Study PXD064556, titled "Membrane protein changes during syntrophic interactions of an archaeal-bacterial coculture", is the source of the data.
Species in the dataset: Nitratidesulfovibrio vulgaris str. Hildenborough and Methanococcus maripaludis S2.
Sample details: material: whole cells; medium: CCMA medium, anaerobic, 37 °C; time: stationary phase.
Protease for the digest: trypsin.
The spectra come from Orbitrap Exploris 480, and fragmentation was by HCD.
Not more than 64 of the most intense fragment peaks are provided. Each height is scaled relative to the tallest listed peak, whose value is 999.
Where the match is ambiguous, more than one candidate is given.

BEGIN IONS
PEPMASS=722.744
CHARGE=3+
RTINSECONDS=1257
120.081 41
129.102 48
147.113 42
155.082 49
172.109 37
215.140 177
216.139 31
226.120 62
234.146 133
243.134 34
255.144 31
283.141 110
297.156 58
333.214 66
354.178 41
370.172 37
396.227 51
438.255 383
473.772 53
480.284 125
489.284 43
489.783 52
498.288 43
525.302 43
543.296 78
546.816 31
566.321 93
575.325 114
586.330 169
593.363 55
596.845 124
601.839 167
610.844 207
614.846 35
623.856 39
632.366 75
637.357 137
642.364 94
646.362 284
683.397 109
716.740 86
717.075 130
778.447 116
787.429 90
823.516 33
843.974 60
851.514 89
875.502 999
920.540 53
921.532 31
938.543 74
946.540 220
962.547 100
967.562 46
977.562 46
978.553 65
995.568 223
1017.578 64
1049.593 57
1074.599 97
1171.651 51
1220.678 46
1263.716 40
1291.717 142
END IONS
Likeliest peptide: ELGKRPAVSGPGAAPGQIFVSK, 99%
Molecular formula: C97H160N28O28; Theoretical neutral mass: 2165.1957 Da; Backbone bonds with an ion: 14 of 21; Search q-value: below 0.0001; Taxon: Nitratidesulfovibrio vulgaris; Observed mass: 2165.210 Da; Stretches of unproven order: E1-L2, G3-V8, G16-Q17
Fragment ions:
m/z 120.081: immonium F
m/z 129.102: y1-18
m/z 147.113: y1
m/z 155.082: internal GP
m/z 215.140: a2
m/z 226.120: internal PGA
m/z 234.146: y2
m/z 243.134: b2
m/z 283.141: internal PGQ
m/z 297.156: internal PGAA
m/z 333.214: y3
m/z 354.178: internal APGQ
m/z 396.227: internal PGQI
m/z 438.255: y8^2+
m/z 473.772: y9^2+
m/z 480.284: y4
m/z 489.284: b10-18^2+
m/z 489.783: b10-18^2+ isotope
m/z 498.288: b10^2+
m/z 543.296: internal PGQIF
m/z 546.816: b11^2+
m/z 566.321: b12-18^2+
m/z 575.325: b12^2+
m/z 586.330: y12^2+
m/z 593.363: y5
m/z 601.839: b13-18^2+
m/z 610.844: b13^2+
m/z 614.846: y13^2+
m/z 637.357: b14-18^2+
m/z 642.364: internal PGQIFV
m/z 646.362: b14^2+
m/z 716.740: precursor-18^3+
m/z 717.075: precursor-18^3+ isotope
m/z 778.447: y7
m/z 787.429: b17^2+
m/z 823.516: a8
m/z 843.974: b18^2+
m/z 851.514: b8
m/z 875.502: y8
m/z 920.540: b9-18
m/z 938.543: b9
m/z 946.540: y9
m/z 962.547: y20^2+
m/z 977.562: b10-18
m/z 995.568: b10
m/z 1017.578: y10
m/z 1074.599: y11
m/z 1171.651: y12
m/z 1220.678: b13
m/z 1263.716: a14
m/z 1291.717: b14